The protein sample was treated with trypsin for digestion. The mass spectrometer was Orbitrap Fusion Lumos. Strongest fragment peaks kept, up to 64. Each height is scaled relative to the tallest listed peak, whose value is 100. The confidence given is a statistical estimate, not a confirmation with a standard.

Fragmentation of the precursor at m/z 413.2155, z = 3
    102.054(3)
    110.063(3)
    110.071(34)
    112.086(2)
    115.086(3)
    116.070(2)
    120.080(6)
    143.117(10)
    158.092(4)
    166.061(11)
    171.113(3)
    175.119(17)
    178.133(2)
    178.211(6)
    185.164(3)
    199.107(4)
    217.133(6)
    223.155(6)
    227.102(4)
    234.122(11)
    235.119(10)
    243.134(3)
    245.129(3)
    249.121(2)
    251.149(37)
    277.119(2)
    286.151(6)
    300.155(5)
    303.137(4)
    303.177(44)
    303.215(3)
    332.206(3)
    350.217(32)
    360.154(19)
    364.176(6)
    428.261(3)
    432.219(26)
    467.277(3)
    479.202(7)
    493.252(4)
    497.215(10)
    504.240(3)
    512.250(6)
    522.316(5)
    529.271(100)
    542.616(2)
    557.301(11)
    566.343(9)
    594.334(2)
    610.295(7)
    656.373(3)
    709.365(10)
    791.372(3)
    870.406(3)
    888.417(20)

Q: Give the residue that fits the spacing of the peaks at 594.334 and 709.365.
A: Gap: 115.031 | Match: aspartate (D) | Residue mass: 115.027

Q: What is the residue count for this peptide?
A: 10 residues in total.

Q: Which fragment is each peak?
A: 175.119 is y1, 303.177 is y2, 432.219 is y3, 529.271 is y4, 791.372 is y6, 888.417 is y7, 350.217 is b3, 594.334 is b5, 709.365 is b6, 158.092 is y1-17, 286.151 is y2-17, 512.250 is y4-17, 870.406 is y7-18, 504.240 is y8-18^2, 332.206 is b3-18, 185.164 is a2, 566.343 is a5, 199.107 is int(PE-28), 217.133 is int(PF-28), 223.155 is int(LH-28), 227.102 is int(PE), 235.119 is int(HP), 245.129 is int(PF), 251.149 is int(LH), 360.154 is int(PFD), 497.215 is int(HPFD), 102.054 is E immonium, 110.071 is H immonium, 112.086 is R-17 immonium, 120.080 is F immonium

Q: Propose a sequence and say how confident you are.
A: VLHPFDPEQR (high, 99%)

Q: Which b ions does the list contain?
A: b3, b5 and b6.

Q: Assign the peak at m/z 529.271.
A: mz=529.271; ion=y4; description=the last 4 residues (PEQR), charge 1+

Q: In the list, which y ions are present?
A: y1, y2, y3, y4, y6 and y7.

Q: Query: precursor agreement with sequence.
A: Calculated m/z: 413.2157; error: -0.4 ppm.